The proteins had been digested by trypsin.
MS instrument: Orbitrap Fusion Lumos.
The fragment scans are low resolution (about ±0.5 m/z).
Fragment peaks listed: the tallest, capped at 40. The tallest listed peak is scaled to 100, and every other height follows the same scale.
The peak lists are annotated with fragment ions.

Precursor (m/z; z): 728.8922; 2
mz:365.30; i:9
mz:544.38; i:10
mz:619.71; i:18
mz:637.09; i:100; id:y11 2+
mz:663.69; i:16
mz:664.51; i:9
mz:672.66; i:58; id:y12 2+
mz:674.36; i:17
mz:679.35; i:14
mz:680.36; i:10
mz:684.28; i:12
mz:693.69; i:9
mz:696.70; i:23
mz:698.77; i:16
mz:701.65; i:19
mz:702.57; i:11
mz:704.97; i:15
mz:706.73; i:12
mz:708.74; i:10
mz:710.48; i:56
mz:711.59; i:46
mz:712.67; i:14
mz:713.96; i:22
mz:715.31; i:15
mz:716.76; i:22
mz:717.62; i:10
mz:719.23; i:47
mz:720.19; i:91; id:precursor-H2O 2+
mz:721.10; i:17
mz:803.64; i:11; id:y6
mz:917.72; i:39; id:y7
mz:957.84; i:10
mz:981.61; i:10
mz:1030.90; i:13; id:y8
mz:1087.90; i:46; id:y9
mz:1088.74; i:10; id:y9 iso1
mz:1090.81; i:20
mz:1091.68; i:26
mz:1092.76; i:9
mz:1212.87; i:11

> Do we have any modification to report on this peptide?
Negative.

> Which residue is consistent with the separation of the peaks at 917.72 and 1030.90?
A difference of 113.18 is observed; it matches leucine or isoleucine (L/I), residue mass 113.08.

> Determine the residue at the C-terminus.
Arginine (R).

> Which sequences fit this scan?
IAGQGLNEEELKR
Match probability: 0.99
Close rivals: nothing close

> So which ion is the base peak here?
m/z 637.09 is identified as y11 2+, representing the last 11 residues (GQGLNEEELKR), charge 2+.

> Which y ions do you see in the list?
y6, y7, y8, y9, y11 and y12.

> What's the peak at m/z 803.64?
m/z 803.64 is due to y6, that is, the last 6 residues (EEELKR), charge 1+.